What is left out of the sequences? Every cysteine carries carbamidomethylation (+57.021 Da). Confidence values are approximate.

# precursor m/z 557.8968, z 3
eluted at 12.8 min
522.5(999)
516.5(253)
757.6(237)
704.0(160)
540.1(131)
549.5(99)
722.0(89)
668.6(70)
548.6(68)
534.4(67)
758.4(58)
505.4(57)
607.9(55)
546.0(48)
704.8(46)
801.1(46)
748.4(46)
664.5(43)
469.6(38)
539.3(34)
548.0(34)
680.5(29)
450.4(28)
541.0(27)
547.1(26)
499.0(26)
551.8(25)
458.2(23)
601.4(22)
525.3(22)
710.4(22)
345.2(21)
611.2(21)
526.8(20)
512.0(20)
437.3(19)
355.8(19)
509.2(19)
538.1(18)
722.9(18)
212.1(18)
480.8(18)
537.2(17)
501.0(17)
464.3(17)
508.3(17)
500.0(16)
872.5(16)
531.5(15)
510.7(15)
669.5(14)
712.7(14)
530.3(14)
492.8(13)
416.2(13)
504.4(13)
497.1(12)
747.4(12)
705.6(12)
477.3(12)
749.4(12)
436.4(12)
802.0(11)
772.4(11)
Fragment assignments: 505.4 y7(2+) | 540.1 b10(2+) | 722.0 y5 | 722.9 y5 13C | 757.6 y12(2+) | 801.1 y13(2+)
Proposed sequence: ASQGM(+15.99)TAWTEEECR
Confidence in the match: 98%
Also possible: nothing close
Modified residues: oxidation on M5
Error: +1.3 ppm
Protein match: Isoform 3 of Mesoderm induction early response protein 3 (MIER3, Q7Z3K6-3)
Position in protein: 274-287
Taxon: Homo sapiens
Residues whose order the peaks leave open: Q3-A7, W8-T9, E11-R14

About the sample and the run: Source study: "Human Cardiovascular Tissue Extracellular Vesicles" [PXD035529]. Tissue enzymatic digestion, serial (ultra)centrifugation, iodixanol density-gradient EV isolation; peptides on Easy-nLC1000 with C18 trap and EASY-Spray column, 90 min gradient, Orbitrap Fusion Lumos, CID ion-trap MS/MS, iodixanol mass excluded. Sample conditions: organism: Homo sapiens; material: aortic valve tissue extracellular vesicles. The proteins had been digested by trypsin. The peptide ions were fragmented by CID; the mass spectrometer was Orbitrap Fusion Lumos. The fragment scans are low resolution (about ±0.5 m/z).